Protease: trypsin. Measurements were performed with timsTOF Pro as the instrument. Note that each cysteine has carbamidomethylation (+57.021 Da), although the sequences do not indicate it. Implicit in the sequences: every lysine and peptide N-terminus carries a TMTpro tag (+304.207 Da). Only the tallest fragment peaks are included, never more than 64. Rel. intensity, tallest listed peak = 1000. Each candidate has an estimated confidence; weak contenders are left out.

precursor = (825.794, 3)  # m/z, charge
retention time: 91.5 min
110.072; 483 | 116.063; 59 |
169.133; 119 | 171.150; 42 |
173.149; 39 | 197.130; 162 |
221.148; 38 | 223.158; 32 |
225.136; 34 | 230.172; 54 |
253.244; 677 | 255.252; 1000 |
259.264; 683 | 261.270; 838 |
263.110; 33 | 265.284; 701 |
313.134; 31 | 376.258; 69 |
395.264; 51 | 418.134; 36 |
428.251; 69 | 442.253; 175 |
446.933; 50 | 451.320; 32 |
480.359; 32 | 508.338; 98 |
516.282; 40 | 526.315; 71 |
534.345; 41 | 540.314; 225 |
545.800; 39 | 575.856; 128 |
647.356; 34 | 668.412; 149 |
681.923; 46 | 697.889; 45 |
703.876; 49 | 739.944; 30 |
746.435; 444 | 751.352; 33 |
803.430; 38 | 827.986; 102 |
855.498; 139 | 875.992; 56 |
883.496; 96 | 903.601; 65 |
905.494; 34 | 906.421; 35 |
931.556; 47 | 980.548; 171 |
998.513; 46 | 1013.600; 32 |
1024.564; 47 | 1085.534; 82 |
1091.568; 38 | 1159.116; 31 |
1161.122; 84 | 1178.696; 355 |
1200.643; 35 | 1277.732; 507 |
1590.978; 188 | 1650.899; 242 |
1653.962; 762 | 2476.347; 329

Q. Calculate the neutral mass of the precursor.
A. 2474.360 Da, which is the difference m/z − 1.00728 multiplied by 3.

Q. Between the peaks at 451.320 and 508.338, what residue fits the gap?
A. Measured gap 57.018 versus residue mass 57.021: a match to glycine (G).

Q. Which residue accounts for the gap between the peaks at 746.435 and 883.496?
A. The interval measures 137.061 and matches histidine (H), residue mass 137.059.

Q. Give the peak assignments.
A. 110.072 (Imm-H), 376.258 (b1), 395.264 (int(PVVV)), 442.253 (b5++), 451.320 (y1), 508.338 (y2), 540.314 (b7++), 746.435 (b4), 855.498 (a5), 875.992 (b14++), 883.496 (b5), 980.548 (b6), 1085.534 (y8), 1178.696 (b8), 1277.732 (b9)

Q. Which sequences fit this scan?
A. AIEQHPVVVISGDTGCGK, highly likely

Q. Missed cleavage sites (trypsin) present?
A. Zero missed sites.

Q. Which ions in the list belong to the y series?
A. y1, y2 and y8.

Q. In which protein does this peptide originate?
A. ATP-dependent RNA helicase DHX30 (Dhx30, A0A8C2M596), residues 474 to 491 (shared; other genes: 1).